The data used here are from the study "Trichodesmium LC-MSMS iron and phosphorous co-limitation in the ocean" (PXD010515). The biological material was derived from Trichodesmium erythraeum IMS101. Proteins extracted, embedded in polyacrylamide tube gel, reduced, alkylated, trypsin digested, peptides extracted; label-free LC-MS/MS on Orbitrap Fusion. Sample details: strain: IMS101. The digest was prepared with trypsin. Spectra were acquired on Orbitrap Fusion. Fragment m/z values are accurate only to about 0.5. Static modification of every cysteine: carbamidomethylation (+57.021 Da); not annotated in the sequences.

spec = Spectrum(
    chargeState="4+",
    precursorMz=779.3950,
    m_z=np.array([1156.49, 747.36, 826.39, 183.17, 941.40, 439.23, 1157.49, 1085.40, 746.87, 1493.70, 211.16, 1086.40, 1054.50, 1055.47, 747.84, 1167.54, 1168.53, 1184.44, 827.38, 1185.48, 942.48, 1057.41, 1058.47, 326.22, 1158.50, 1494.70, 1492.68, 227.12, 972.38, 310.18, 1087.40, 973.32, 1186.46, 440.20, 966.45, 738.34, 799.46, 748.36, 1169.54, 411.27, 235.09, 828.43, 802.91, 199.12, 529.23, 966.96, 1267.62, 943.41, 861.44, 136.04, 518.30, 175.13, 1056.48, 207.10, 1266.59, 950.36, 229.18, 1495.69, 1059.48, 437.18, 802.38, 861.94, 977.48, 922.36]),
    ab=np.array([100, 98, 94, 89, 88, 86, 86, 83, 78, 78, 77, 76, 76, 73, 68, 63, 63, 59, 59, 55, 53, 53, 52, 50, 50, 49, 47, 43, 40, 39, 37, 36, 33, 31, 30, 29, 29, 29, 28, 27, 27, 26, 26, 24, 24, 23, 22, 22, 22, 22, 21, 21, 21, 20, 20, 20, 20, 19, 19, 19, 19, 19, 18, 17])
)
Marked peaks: y1 +R 175.13, y4 +TLE 518.30, y7 +GNH 826.39, y8 +D 941.40, y9 +I 1054.50, y10 +L 1167.54, y11 +V 1266.59, y13 +PE 1492.68, y15 2+ +VE 861.44, y17 2+ +PI 966.45, b2 +YA 235.09, b9 972.38, b10 +L 1085.40, b11 +V 1184.44, b14 +PIV 1493.70, b14 2+ 747.36, y14-H2O 2+ 802.38, b14-H2O 2+ 738.34, a2 207.10, Imm-Y 136.04, y7 isotope 827.38, y8 isotope 942.48, b11 isotope 1185.48, b14 isotope 1494.70
Match: YAALCQEGGLVPIVEPEVLIDGNHTLER and a sodium ion in place of a proton (+21.982 Da), position not fixed by the fragments - 90%
Protein: Probable fructose-bisphosphate aldolase class 1 (Tery_1687, Q114W6) | Position in protein: 165-192 | Taxon: Trichodesmium erythraeum | Precursor neutral mass: 3113.551 Da